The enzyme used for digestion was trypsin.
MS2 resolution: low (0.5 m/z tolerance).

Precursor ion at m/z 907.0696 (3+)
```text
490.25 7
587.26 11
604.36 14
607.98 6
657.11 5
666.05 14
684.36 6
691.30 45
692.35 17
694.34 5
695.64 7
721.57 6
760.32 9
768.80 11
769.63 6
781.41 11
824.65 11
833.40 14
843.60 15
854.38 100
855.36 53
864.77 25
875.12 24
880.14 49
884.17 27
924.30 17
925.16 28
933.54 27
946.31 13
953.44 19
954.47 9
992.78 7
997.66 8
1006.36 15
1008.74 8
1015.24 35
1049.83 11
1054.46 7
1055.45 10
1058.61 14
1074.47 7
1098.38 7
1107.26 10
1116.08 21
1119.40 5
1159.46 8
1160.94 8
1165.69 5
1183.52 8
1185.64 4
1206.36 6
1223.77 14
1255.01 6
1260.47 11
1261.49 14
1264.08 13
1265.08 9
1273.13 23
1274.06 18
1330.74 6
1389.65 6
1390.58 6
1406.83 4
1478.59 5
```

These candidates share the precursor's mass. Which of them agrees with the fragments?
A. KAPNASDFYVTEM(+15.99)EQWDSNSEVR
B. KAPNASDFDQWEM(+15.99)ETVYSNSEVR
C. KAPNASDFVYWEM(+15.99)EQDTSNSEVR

Answer: B
Tally of matched b and y ions: 13 for A, 25 for B and 11 for C.

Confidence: almost certain, 99%
What each peak is: 490.25 [y4] | 587.26 [y5-NH3] | 604.36 [y5] | 666.05 [y11 2+] | 684.36 [b7] | 691.30 [y6] | 692.35 [y6 iso1] | 760.32 [b13-NH3 2+ or b13-H2O 2+] | 768.80 [b13 2+] | 833.40 [b14 2+] | 854.38 [y7] | 855.36 [y7 iso1] | 875.12 [b15-H2O 2+] | 884.17 [b15 2+] | 924.30 [b16-H2O 2+] | 933.54 [b16 2+] | 946.31 [b9] | 953.44 [y8] | 954.47 [y8 iso1] | 1015.24 [b17 2+] | 1054.46 [y9] | 1058.61 [b18 2+] | 1074.47 [b10] | 1119.40 [y18 2+] | 1183.52 [y10] | 1223.77 [b21 2+] | 1260.47 [b11 or y21 2+] | 1264.08 [b22-H2O 2+] | 1273.13 [b22 2+] | 1330.74 [y11] | 1389.65 [b12] | 1390.58 [b12 iso1]